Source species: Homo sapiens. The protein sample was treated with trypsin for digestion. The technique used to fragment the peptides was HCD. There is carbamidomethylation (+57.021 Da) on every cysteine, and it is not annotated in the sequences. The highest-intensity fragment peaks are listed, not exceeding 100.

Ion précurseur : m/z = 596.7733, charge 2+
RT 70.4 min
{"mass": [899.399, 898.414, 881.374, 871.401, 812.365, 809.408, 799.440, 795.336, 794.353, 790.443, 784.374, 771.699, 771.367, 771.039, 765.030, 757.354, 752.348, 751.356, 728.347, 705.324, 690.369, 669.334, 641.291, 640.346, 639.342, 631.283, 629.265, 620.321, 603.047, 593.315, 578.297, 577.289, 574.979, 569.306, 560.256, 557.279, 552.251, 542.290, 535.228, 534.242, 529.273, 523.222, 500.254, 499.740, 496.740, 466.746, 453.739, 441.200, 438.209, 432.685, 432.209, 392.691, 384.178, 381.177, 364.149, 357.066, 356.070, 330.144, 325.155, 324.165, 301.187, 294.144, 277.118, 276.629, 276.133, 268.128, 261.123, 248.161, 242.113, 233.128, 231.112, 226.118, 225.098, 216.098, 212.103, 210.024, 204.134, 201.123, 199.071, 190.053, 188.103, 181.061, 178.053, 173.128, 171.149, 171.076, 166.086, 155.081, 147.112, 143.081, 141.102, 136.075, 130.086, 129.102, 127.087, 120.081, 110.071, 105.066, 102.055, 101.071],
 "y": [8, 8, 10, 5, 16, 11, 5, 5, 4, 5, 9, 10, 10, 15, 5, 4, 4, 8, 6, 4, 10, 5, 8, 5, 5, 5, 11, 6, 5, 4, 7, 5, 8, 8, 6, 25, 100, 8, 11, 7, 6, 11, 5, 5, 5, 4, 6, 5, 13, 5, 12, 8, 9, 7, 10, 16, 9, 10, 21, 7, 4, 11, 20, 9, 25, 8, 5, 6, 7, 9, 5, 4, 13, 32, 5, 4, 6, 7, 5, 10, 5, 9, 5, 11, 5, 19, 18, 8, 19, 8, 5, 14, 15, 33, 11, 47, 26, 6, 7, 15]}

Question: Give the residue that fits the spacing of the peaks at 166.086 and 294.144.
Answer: The gap is 128.058, which matches glutamine (Q), residue mass 128.059.

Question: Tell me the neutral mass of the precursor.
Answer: Evaluating 2 × (m/z − 1.00728) gives 1191.532 Da.

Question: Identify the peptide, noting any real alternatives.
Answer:
#1 HSVNNPYSQF: almost certain

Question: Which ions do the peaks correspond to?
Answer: imm Q at 101.071; imm H at 110.071; imm F at 120.081; imm Y at 136.075; y1 at 166.086; b2 at 225.098; y2-H2O at 276.133; b5(2+) at 276.629; y2-NH3 at 277.118; y2 at 294.144; b3 at 324.165; b6(2+) at 325.155; y3-NH3 at 364.149; y3 at 381.177; b4 at 438.209; b8-H2O(2+) at 441.200; b5-H2O at 534.242; b5-NH3 at 535.228; b5 at 552.251; y5 at 641.291; a7 at 784.374; b7-H2O at 794.353; b7-NH3 at 795.336; b7 at 812.365; a8 at 871.401; b8 at 899.399